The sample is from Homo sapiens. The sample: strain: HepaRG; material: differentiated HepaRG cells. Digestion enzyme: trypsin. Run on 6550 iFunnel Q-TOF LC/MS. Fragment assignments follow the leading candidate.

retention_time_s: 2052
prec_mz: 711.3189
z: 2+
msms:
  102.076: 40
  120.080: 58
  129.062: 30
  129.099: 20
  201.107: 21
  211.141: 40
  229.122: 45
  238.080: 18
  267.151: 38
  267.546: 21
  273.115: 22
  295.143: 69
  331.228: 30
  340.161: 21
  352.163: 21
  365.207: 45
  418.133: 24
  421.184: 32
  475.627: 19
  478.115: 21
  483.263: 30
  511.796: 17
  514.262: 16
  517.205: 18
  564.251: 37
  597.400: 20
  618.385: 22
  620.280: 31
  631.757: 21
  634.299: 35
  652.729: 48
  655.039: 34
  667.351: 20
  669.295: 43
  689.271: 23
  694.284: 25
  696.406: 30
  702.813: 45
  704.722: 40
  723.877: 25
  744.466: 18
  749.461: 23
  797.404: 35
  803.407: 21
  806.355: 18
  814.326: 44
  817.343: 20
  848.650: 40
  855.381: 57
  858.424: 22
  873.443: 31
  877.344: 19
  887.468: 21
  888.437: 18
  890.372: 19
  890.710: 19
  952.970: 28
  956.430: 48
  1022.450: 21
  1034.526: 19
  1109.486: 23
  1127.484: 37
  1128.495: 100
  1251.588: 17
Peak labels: 669.295 y5, 855.381 y6, 956.430 y7, 1127.484 y9, 564.251 y9²⁺, 295.143 b2, 352.163 b3, 1109.486 y9-H2O, 806.355 b7-H2O, 267.151 a2, 702.813 p-NH3²⁺, 120.080 Imm-F
Interpretation: FFGNTWAEMYR, probability 99%
Formula: C67H88N16O17S
Calculated mass: 1420.6234 Da
Precursor mass error: -0.1 ppm
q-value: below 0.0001
Neutral mass: 1420.623 Da
Residues the ladder does not order: A7-R11